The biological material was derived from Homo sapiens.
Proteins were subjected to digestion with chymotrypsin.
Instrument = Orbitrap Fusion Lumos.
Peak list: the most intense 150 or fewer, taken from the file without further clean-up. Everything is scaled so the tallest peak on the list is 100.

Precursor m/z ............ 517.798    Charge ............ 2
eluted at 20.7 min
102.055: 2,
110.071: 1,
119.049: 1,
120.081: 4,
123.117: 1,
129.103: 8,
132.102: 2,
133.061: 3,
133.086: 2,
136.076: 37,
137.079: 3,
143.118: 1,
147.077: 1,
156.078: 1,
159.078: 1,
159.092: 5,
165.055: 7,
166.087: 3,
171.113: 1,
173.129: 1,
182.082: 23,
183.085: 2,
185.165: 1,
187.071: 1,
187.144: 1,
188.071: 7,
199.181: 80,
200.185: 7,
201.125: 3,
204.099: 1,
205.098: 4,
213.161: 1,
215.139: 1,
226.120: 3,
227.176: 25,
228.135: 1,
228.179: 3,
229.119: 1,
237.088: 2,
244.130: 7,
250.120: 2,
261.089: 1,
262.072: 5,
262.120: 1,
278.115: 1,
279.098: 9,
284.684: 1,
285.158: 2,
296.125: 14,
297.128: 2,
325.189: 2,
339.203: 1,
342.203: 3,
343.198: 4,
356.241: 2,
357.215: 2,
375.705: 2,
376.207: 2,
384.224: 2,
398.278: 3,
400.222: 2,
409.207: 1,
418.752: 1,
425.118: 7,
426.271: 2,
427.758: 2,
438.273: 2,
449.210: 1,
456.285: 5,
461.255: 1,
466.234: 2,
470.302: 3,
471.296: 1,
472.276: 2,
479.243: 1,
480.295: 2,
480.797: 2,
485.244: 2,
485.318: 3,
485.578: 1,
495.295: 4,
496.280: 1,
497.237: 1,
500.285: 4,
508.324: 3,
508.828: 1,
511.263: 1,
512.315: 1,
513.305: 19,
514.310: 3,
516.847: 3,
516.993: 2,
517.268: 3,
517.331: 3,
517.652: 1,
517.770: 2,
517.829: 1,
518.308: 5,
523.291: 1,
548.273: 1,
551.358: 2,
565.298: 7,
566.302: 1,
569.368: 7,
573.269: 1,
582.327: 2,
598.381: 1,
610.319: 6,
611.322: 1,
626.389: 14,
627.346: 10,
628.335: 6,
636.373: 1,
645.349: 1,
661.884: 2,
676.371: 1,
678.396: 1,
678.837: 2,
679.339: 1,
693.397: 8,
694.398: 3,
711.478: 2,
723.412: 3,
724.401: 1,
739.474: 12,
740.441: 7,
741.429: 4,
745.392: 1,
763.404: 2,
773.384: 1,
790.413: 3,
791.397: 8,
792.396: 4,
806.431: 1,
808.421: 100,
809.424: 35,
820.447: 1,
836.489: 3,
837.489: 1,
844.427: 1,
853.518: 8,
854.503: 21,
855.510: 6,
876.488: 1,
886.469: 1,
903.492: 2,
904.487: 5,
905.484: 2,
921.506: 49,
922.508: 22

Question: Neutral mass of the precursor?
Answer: By the relation M = (m/z − 1.00728) × 2, M is 1033.581 Da.

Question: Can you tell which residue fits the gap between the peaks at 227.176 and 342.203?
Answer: The residue mass of aspartate (D) is 115.027, which matches the gap of 115.027.

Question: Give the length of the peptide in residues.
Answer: The peptide is 9 residues long.

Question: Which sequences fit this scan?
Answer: ILDKVGINY, 99%

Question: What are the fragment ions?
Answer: 808.421 y7; 199.181 a2; 921.506 y8; 136.076 imm Y; 809.424 y7 isotope; 227.176 b2; 182.082 y1; 922.508 y8 isotope; 296.125 y2; 626.389 b6; 739.474 b7; 279.098 y2-NH3; 853.518 b8; 693.397 y6; 791.397 y7-NH3; 244.130 DK internal; 565.298 y5; 200.185 a2 isotope; 569.368 b5; 904.487 y8-NH3; 456.285 LDKV internal; 343.198 DKV internal; 792.396 y7-NH3 isotope; 470.302 b4; 201.125 LD-CO internal; 694.398 y6 isotope; 790.413 y7-H2O; 137.079 imm Y isotope; 228.179 b2 isotope; 342.203 b3; 398.278 KVGI internal; 836.489 b8-NH3; 400.222 DKVG internal; 384.224 VGIN internal; 711.478 a7; 551.358 b5-H2O; 357.215 LDK internal; 285.158 GIN internal; 905.484 y8-NH3 isotope; 903.492 y8-H2O; 466.234 y4; 297.128 y2 isotope; 183.085 y1 isotope; 676.371 y6-NH3; 548.273 y5-NH3; 418.752 b8-NH3++; 278.115 y2-H2O; 143.118 GI-CO internal; 171.113 GI internal; 566.302 y5 isotope; 837.489 b8-NH3 isotope; 229.119 LD internal; 461.255 y8++; 409.207 y3; 228.135 IN internal

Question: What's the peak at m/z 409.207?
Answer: m/z 409.207: y3, the last 3 residues (INY), charge 1+.

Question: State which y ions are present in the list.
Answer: y1, y2, y3, y4, y5, y6, y7 and y8.

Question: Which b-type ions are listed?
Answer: b2, b3, b4, b5, b6, b7 and b8.